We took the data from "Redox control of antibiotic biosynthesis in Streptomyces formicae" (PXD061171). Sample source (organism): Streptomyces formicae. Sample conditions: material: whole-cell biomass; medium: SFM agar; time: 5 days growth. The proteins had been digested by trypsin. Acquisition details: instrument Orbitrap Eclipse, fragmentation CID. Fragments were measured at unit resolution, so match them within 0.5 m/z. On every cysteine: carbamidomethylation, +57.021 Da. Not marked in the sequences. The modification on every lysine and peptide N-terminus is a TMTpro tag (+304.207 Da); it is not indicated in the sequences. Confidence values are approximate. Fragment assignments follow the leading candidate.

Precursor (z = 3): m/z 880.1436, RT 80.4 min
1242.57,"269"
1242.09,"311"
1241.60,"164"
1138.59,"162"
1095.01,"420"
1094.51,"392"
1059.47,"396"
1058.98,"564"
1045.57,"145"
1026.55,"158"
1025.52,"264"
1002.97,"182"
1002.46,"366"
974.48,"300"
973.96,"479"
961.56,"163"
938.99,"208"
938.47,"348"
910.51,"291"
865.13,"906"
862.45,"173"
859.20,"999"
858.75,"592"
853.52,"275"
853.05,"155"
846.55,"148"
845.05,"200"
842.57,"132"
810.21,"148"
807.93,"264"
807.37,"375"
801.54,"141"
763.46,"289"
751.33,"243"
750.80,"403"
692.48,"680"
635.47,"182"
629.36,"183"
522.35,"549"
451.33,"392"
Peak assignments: y1 451.33, y2 522.35, y3 635.47, y4 692.48, y5 763.46, y6 910.51, y7 1025.52, y8 1138.59, b5 801.54, b9++ 629.36, b11++ 750.80, b12++ 807.37, b13++ 865.13, b14++ 938.47, b15++ 973.96, b16++ 1002.46, b17++ 1058.98, b18++ 1095.01, y7 isotope 1026.55
Candidate: IVGNIGHFDNEIDM[+15.9949]AGLAK
Assignment confidence: confident, 99%
PTMs: oxidation on M14; Calculated monoisotopic mass: 2637.4082 Da; Precursor mass error: +0.3 ppm; Share of listed intensity explained: 55%; Bonds covered: 10 of 18; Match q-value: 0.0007; From protein: Adenosylhomocysteinase (ahcY, A0ABY3WS63); Protein's organism: Streptomyces formicae; Neutral mass: 2637.409 Da; Stretches of unproven order: I1-I5, G6-D9, N10-E11